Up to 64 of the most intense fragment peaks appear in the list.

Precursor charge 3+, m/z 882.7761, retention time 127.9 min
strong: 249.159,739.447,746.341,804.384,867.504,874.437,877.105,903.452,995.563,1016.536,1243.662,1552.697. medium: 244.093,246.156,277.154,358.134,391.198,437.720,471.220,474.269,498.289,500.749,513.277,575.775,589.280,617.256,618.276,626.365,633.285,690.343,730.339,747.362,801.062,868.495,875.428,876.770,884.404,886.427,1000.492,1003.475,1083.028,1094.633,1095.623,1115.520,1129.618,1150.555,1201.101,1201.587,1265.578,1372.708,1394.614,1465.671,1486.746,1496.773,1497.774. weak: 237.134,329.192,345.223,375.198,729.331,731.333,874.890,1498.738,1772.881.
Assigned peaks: y2 +AR = 246.156, y3 +E = 375.198, y5 +NE = 618.276, y6 +Q = 746.341, y7 +K = 874.437, y7++ = 437.720, y8 +E = 1003.475, y9 +F = 1150.555, y9++ = 575.775, y10 +D = 1265.578, y10++ = 633.285, y11 +E = 1394.614, y12 +A = 1465.671, y13 +S = 1552.697, b4 = 513.277, b5 +L = 626.365, b6 +L = 739.447, b7 +Q = 867.504, b8 +Q = 995.563, b8++ = 498.289, b9 +V = 1094.633, b13 = 1496.773, b15 +FE = 1772.881, b20++ = 1201.101, prec-H2O+++ = 876.770, prec-NH3+++ = 877.105, int(EN) = 244.093, b13 iso1 = 1497.774
Call: RLENLLQQVSAEDFEKQNEEAR
Reliability: 0.99
Modified residues: none; Chemical formula: C111H180N34O41; Explained intensity: 45%; Bond coverage: 16 of 21; Taxon: Homo sapiens; Measured neutral mass: 2645.306 Da; Residues the ladder does not order: R1-N4, N18-E19, A21-R22

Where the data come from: The sample was obtained from Homo sapiens. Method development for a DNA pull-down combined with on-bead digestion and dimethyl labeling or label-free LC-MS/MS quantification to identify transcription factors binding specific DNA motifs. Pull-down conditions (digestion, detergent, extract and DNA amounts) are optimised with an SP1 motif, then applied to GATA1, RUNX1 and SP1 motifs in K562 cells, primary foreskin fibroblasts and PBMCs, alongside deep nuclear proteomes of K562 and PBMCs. Sample conditions: material: peripheral blood mononuclear cell nuclear extract; treatment: none (nuclear proteome); extract: nuclear extract, FASP digest; method: label-free, SAX fractionation; fraction: SAX pH 3. Digestion was done with trypsin. The spectra were recorded with HCD fragmentation.